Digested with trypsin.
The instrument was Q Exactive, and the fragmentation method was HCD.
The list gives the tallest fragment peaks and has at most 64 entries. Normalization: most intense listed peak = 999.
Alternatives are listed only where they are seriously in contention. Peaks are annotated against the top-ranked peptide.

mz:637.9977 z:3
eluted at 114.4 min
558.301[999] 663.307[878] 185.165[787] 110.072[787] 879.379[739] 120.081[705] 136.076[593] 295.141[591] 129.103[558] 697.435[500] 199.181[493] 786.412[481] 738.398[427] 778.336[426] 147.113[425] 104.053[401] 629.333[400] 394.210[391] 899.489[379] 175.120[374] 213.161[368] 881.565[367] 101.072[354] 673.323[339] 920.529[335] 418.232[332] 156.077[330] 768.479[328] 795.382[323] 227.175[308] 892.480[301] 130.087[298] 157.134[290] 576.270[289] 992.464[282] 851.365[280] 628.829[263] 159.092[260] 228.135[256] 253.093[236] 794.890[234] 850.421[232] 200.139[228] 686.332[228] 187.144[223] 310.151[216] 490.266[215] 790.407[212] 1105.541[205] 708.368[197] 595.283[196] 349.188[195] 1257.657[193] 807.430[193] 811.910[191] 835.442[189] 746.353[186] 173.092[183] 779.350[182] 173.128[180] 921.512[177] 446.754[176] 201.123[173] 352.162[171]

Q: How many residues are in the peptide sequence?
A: 17 amino acid residues.

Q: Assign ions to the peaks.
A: 110.072 (immonium H), 175.120 (y1), 185.165 (a2), 213.161 (b2), 576.270 (y5), 663.307 (y6), 686.332 (y12^2+), 778.336 (y7), 790.407 (b7-NH3), 807.430 (b7), 850.421 (y15^2+), 879.379 (y8), 920.529 (b8), 992.464 (y9), 1105.541 (y10)

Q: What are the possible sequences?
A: {"VLNTIHEIITDSSENAR": "high, 99%"}

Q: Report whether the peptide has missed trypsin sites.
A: None.

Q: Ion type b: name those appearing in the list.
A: b2, b7 and b8.